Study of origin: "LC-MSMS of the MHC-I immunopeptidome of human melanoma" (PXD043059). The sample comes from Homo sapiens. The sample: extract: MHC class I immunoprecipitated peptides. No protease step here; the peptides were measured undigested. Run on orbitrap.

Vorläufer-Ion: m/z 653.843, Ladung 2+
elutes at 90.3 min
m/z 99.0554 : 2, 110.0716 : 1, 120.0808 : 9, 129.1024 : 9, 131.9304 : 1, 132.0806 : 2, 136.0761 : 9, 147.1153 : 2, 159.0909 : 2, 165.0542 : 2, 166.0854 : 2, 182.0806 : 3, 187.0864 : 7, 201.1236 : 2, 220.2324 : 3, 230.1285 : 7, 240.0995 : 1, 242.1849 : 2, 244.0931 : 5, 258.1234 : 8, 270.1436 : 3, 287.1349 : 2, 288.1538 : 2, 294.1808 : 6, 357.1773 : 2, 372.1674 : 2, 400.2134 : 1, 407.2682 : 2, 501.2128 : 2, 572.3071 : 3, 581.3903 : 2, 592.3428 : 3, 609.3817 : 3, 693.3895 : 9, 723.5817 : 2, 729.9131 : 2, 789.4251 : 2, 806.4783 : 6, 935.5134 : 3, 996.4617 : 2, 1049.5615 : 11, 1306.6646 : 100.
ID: AWNEITGQIKF, 99%
Formula: C61H91N15O17
Calculated monoisotopic mass: 1305.6717 Da
Matched intensity: 31%
Cleavages seen: 8 of 10
From protein: Ufm1-specific protease 2 (UFSP2, Q9NUQ7)
Protein positions: 412-422
Residues the ladder does not order: A1-W2, G7-Q8
Fragment assignments: 120.0808 = imm. F, 159.0909 = imm. W, 166.0854 = y1, 230.1285 = a2, 258.1234 = b2, 287.1349 = int(TGQ), 294.1808 = y2, 357.1773 = int(NEI), 372.1674 = b3, 407.2682 = y3, 501.2128 = b4, 592.3428 = y5, 693.3895 = y6, 806.4783 = y7, 935.5134 = y8, 996.4617 = b9-NH3, 1049.5615 = y9